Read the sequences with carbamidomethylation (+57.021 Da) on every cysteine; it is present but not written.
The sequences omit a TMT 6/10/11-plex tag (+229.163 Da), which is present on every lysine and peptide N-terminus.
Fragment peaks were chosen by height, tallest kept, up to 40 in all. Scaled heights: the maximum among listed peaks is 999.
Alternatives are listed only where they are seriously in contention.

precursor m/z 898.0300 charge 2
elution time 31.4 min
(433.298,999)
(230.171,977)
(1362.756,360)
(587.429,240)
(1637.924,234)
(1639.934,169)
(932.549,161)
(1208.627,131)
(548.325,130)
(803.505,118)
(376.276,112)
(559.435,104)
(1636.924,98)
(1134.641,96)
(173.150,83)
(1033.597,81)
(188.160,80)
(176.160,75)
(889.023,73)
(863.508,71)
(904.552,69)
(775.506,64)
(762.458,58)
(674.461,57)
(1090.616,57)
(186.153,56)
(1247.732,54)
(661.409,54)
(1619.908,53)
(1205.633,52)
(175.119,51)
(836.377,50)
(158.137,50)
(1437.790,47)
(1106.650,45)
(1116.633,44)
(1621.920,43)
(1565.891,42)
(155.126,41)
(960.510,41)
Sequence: KSEETTIDGK
Match confidence: 99%
Mods: only the fixed ones
Monoisotopic mass: 1794.0343 Da
Mass error: +6.2 ppm
Cleavages seen: 9 of 9
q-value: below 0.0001
Protein: Triadin (Trdn, E9Q9K5)
Location: 334-343
Taxon: Mus musculus
Residues whose order the peaks leave open: none
Ion assignments:
376.276 y1
433.298 y2
548.325 y3
661.409 y4
762.458 y5
863.508 y6
1208.627 y9
587.429 b1
674.461 b2
803.505 b3
932.549 b4
1033.597 b5
1134.641 b6
1247.732 b7
1362.756 b8
1116.633 b6-H2O
559.435 a1
775.506 a3
904.552 a4
1106.650 a6
889.023 precursor-H2O²⁺
230.171 intact tag

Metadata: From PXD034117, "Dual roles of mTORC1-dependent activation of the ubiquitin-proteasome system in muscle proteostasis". The analysed material came from Mus musculus. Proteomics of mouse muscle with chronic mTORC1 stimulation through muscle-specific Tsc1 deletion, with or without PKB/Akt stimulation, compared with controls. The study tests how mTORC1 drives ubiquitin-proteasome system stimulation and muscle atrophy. Recorded for this sample: material: skeletal muscle. Digestion was done with trypsin. The instrument in this experiment was Q Exactive HF.